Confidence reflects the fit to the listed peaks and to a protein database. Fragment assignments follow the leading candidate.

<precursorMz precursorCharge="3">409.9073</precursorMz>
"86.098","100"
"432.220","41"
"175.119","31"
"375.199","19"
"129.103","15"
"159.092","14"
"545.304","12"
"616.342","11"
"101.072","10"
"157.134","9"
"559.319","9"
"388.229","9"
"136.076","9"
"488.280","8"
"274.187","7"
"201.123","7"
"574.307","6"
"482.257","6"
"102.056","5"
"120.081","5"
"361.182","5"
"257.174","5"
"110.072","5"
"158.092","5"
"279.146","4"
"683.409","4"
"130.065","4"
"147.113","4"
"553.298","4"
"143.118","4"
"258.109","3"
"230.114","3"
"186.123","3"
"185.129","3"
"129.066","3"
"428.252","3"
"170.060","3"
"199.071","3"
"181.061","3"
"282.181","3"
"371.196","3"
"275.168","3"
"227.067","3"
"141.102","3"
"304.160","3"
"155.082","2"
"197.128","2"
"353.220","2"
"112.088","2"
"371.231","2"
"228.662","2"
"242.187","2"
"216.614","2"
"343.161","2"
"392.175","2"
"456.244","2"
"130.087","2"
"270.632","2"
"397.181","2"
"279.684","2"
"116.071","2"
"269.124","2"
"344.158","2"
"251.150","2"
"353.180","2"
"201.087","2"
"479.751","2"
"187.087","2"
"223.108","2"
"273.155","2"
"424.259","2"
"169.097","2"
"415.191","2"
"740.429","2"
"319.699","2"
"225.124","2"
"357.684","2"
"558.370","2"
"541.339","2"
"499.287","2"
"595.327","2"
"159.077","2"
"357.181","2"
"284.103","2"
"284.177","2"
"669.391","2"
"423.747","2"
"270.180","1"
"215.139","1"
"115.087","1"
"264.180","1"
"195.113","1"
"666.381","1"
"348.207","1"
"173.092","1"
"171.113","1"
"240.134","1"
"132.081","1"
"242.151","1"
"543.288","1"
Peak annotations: 86.098 -> Imm-L/I, 101.072 -> Imm-Q, 102.056 -> Imm-E, 112.088 -> Imm-R-NH3, 157.134 -> internal-AI-CO, 158.092 -> y1-NH3, 175.119 -> y1, 185.129 -> internal-AI, 216.614 -> y3^2, 230.114 -> internal-AE(cam)-CO, 242.151 -> internal-LQ, 242.187 -> b2, 258.109 -> internal-AE(cam), 273.155 -> y4^2, 344.158 -> y2-NH3, 353.220 -> b3-H2O, 361.182 -> y2, 371.231 -> b3, 415.191 -> y3-NH3, 432.220 -> y3, 499.287 -> internal-KELQ, 545.304 -> y4, 616.342 -> y5, 666.381 -> b6-NH3, 683.409 -> b6
Sequences that fit:
1. LKELQAIAE(cam)R	favoured

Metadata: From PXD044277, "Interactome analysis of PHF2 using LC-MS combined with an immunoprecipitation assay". The sample analysed here came from Homo sapiens. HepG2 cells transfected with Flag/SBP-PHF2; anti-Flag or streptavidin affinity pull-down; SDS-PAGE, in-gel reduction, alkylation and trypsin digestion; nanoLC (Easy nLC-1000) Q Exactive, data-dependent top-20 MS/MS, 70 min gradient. Recorded for this sample: strain: HepG2; material: cells; genotype: overexpression of Flag/SBP-tagged PHF2; extract: anti-Flag affinity pull-down; treatment: bait: Flag/SBP-PHF2. Proteolysis was carried out with trypsin. For these measurements the instrument was Q Exactive and fragmentation was done by HCD.